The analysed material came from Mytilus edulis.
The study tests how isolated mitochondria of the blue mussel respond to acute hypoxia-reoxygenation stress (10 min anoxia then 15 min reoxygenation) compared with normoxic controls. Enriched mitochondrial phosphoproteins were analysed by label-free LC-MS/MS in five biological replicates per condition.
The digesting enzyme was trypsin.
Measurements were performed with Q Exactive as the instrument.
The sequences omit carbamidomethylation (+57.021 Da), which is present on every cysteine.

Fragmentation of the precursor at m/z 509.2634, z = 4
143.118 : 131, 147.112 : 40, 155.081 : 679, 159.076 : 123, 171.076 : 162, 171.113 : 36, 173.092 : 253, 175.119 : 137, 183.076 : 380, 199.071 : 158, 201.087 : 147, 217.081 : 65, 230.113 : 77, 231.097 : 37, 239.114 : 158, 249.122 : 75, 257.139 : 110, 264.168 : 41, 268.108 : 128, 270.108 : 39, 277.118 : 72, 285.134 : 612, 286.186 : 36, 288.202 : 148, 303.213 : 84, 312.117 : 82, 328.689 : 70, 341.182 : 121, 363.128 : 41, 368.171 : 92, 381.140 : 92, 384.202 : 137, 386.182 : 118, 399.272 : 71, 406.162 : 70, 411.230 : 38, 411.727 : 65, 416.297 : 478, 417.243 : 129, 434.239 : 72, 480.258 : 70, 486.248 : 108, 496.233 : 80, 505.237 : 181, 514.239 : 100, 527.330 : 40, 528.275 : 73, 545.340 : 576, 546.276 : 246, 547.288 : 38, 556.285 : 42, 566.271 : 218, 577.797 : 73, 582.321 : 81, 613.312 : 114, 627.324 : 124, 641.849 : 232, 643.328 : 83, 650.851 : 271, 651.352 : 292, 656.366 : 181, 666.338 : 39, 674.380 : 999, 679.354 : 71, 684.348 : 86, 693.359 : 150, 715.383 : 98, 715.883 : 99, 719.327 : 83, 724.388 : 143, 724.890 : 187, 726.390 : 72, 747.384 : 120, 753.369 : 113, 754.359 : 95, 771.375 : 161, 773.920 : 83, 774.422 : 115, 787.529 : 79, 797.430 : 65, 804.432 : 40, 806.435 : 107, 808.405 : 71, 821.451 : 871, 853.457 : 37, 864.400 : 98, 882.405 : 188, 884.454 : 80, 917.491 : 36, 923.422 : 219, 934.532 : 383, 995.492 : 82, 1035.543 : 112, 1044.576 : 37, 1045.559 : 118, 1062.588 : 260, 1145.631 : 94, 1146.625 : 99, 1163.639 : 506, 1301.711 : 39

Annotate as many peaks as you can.
y1 at 147.112 | y2 at 303.213 | y3 at 416.297 | y4 at 545.340 | y5 at 674.380 | y6 at 821.451 | y6++ at 411.230 | y7 at 934.532 | y8 at 1062.588 | y9 at 1163.639 | y9++ at 582.321 | y10++ at 650.851 | y10+++ at 434.239 | y11++ at 724.388 | y12++ at 773.920 | b2 at 201.087 | y2-NH3 at 286.186 | y3-NH3 at 399.272 | y4-H2O at 527.330 | y4-H2O++ at 264.168 | y5-H2O at 656.366 | y5-H2O++ at 328.689 | y8-H2O at 1044.576 | y8-NH3 at 1045.559 | y9-H2O at 1145.631 | y10-H2O++ at 641.849 | y11-H2O++ at 715.383 | b2-H2O at 183.076 | b3-H2O at 312.117 | a2 at 173.092 | internal AV-CO at 143.118 | internal SA at 159.076 | internal AV at 171.113 | internal ES-H2O at 199.071 | internal ES at 217.081 | internal TQ at 230.113 | internal HT at 239.114 | internal FE-CO at 249.122 | internal FH-CO at 257.139 | internal FE at 277.118 | internal FH at 285.134 | internal FHT-H2O at 368.171 | internal VFH at 384.202 | internal FHT at 386.182 | internal FEE at 406.162 | internal HTQL at 480.258 | internal FHTQ at 514.239 | internal EELR at 528.275 | y10++ isotope at 651.352 | y11-H2O++ isotope at 715.883 | y11++ isotope at 724.890 | y12++ isotope at 774.422 | y9-H2O isotope at 1146.625

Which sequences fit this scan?
EAESAVFHTQLFEELRK
Certainty: 99%
Lower-ranked matches: none